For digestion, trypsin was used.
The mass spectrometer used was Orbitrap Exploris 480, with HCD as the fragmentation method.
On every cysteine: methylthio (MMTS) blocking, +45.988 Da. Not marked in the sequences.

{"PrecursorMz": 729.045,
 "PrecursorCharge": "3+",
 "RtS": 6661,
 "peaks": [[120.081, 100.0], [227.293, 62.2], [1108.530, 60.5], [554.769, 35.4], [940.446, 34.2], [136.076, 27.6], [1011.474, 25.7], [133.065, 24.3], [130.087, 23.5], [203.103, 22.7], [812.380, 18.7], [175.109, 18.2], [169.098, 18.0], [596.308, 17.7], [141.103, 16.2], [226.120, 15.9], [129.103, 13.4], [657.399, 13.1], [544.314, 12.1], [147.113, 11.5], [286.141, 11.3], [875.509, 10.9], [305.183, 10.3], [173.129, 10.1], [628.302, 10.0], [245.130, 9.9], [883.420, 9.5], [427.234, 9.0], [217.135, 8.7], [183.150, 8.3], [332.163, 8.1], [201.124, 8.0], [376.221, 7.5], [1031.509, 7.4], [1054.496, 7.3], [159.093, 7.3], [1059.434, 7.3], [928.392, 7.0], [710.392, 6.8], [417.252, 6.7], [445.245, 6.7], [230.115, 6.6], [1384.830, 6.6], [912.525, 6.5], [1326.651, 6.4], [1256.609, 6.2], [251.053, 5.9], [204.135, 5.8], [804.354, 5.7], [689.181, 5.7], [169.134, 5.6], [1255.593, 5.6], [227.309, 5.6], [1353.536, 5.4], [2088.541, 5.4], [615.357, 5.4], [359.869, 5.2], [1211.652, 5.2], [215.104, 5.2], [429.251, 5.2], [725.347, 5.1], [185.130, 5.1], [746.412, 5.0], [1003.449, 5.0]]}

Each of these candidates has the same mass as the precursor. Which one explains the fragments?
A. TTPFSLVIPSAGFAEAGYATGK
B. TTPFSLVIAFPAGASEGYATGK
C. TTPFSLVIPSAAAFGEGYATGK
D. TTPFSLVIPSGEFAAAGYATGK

B fits best. Number of matched b and y ions: 8 for A, 17 for B, 9 for C and 8 for D.

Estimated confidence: very strong
Identified fragments: {"147.113": "y1", "204.135": "y2", "305.183": "y3", "376.221": "y4", "596.308": "y6", "725.347": "y7", "812.380": "y8", "883.420": "y9", "940.446": "y10", "1011.474": "y11", "1108.530": "y12", "554.769": "y12^2", "1255.593": "y13", "628.302": "y13^2", "1326.651": "y14", "203.103": "b2", "746.412": "b7", "129.103": "y1-18", "130.087": "y1-17", "912.525": "b9-18", "175.109": "a2", "141.103": "PA-28 internal", "169.098": "PA internal", "173.129": "SL-28 internal", "185.130": "IA internal", "201.124": "SL internal", "217.135": "PF-28 internal", "226.120": "PAG internal", "230.115": "ATG internal", "245.130": "PF internal", "332.163": "PFS internal", "429.251": "IAFP internal", "445.245": "PFSL internal", "544.314": "PFSLV internal", "657.399": "PFSLVI internal", "120.081": "F immonium", "136.076": "Y immonium"}